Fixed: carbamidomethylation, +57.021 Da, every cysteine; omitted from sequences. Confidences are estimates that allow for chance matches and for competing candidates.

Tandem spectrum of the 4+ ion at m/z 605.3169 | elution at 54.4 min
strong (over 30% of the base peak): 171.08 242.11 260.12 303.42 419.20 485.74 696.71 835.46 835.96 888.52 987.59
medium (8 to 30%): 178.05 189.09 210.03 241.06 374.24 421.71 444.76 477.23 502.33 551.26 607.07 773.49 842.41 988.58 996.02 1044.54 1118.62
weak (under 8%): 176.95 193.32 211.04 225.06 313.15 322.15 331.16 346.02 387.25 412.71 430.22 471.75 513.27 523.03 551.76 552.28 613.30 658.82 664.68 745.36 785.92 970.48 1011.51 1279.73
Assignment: STAAPPSHPPTQQMVDASIKNLK [0.99]
Modified residues: none
Calculated monoisotopic mass: 2417.2373 Da
Matched intensity: 61%
Bond coverage: 11 of 22
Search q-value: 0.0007
Measured neutral mass: 2417.238 Da
Annotation:
171.08: b2-H2O
189.09: b2
242.11: b3-H2O
260.12: b3
313.15: b4-H2O
322.15: int. PSH
331.16: b4
374.24: y3
387.25: y7++
419.20: int. PPSH
444.76: y8++
502.33: y4
552.28: int. PPTQQ
696.71: y19+++
773.49: y7
835.46: y15++
835.96: y15++ M+1
888.52: y8
987.59: y9
996.02: y18++
1044.54: y19++
1118.62: y10

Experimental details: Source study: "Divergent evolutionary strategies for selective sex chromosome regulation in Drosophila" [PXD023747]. In terms of species, the sample is from Drosophila virilis. Conditions of this sample: treatment: FLAG pull-down of MSL2vir-FLAG; extract: anti-FLAG affinity purification, on-bead tryptic digest. The sample was digested using trypsin. The instrument in this experiment was Q Exactive HF; ions were fragmented by HCD.